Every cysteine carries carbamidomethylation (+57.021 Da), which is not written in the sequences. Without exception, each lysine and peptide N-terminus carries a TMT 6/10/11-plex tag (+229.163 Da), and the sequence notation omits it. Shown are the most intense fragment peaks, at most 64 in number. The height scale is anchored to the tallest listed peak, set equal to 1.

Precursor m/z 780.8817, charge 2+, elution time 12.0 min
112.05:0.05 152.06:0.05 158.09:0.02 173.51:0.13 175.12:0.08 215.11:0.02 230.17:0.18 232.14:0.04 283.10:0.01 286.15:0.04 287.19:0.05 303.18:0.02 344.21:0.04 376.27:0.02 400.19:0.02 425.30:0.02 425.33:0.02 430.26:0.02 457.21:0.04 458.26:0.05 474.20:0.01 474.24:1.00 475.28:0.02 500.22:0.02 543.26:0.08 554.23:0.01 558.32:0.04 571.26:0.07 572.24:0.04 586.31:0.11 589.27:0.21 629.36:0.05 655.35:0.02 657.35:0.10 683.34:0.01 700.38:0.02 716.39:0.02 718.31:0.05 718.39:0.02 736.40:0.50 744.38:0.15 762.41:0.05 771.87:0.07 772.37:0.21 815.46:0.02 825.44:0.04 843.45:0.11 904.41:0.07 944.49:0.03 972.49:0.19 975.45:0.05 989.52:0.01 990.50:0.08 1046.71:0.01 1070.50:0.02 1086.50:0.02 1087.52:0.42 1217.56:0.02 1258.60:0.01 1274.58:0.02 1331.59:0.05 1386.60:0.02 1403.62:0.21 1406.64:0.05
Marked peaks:
772.37,precursor-NH3(2+)
589.27,y5
972.49,b7
230.17,intact tag
843.45,b6
586.31,b4
657.35,b5
175.12,y1
771.87,precursor-H2O(2+)
571.26,y5-H2O
904.41,y7
718.31,y6
975.45,y8
287.19,b1
572.24,y5-NH3
825.44,b6-H2O
158.09,y1-NH3
1274.58,y11
Proposed sequence: GPAMAWEGEPMR
ID confidence: good
Alternative assignments: n/a
Molecular formula: C65[13C]4H106N17[15N]O19S2
Theoretical neutral mass: 1559.7428 Da
Mass error: +3.9 ppm
Intensity explained: 32%
Precursor neutral mass: 1559.749 Da
Order not fixed by the main ion series: P2-M4, G8-M11

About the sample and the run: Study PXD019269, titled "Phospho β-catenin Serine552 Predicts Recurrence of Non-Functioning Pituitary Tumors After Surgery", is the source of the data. Taxonomy: Homo sapiens. The peptides result from digestion with trypsin. The spectra come from LTQ Orbitrap, and fragmentation was by HCD.